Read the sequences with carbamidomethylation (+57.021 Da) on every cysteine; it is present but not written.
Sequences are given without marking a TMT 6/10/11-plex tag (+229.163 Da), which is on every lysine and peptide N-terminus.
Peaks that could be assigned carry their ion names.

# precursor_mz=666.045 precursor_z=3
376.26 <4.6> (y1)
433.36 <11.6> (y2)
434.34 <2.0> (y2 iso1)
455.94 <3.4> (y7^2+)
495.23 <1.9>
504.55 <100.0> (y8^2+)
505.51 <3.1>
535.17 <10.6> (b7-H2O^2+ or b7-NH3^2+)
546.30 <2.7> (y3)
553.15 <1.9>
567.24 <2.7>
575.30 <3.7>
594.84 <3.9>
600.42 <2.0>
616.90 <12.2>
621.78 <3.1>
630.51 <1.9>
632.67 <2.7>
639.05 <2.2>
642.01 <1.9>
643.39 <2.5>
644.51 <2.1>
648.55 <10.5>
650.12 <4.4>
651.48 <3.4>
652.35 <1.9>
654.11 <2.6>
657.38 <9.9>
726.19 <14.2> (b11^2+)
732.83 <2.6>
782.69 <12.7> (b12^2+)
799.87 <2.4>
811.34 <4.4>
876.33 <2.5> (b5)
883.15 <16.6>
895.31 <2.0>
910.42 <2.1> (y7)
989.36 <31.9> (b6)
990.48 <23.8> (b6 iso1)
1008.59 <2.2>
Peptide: ICEDEIPPPVALGK
Match confidence: almost certain, 99%
Modifications: only the fixed ones; Calculated monoisotopic mass: 1995.1116 Da; Cleavages seen: 6 of 13; Protein: Coiled-coil and C2 domain-containing protein 1B (Cc2d1b, Q8BRN9); Protein positions: 215-228; Observed mass: 1995.113 Da; Order taken from the database: I1-E5, P8-A11

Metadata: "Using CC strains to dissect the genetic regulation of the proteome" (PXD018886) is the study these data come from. Sample: Mus musculus. Liver proteomes from male and female mice of 58 Collaborative Cross inbred strains were profiled to study genetic and sex regulation of protein abundance and map protein QTLs. Samples were multiplexed in twelve TMT11plex sets with a pooled reference channel, each fractionated before LC-MS/MS. Sample details: material: liver; strain: Collaborative Cross inbred strains (mixed); mixed: 10 Collaborative Cross mice of both sexes plus pooled reference channel. Digest: trypsin. Note that the data were acquired on Orbitrap Fusion Lumos with CID fragmentation. Fragment m/z values are accurate only to about 0.5.